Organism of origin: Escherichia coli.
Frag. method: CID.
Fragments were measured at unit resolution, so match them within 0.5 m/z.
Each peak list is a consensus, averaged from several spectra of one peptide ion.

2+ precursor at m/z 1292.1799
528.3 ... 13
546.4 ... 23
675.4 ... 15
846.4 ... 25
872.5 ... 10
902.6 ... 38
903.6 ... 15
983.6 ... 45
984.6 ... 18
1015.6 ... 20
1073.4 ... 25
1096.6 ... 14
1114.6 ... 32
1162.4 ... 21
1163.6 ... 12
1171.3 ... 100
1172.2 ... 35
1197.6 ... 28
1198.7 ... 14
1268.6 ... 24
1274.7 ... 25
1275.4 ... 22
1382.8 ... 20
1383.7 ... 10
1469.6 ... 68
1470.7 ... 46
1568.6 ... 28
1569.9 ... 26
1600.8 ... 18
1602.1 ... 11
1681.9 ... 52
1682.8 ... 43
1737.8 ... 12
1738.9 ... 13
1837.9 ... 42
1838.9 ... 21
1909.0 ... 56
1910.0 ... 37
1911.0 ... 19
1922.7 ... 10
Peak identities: 546.4 = y4; 846.4 = y7 +NAD; 983.6 = y8 +H; 1197.6 = y10 +TL; 1268.6 = y11 +A; 1382.8 = y12 +N; 1469.6 = y13 +S; 1568.6 = y14 +V; 1681.9 = y15 +L; 1837.9 = y17 +GV; 1909.0 = y18 +A; 1073.4 = y20++ +HV; 1171.3 = y22++ +PV; 675.4 = b6; 902.6 = b9 +AGV; 1015.6 = b10 +L; 1114.6 = b11 +V; 1600.8 = b16; 1737.8 = b17 +H; 528.3 = y4-H2O; 1162.4 = y22-H2O++; 1096.6 = y9 or b11-H2O; 903.6 = b9 M+1; 984.6 = y8 M+1; 1198.7 = y10 M+1; 1383.7 = y12 M+1; 1470.7 = y13 M+1; 1682.8 = y15 M+1; 1738.9 = b17 M+1; 1838.9 = y17 M+1; 1910.0 = y18 M+1
Potential peptides: {"LEPVHVAGVLVSNATLHNADEIER": "high, 99%"}
Modified residues: none
Elemental formula: C112H183N33O37
Explained intensity: 85%
Backbone bonds with an ion: 13 of 23
Protein's organism: Escherichia coli
Residues the ladder does not order: L1-E2, P3-V4, H5-V6, G8-V9, T15-L16, N18-D20, E21-R24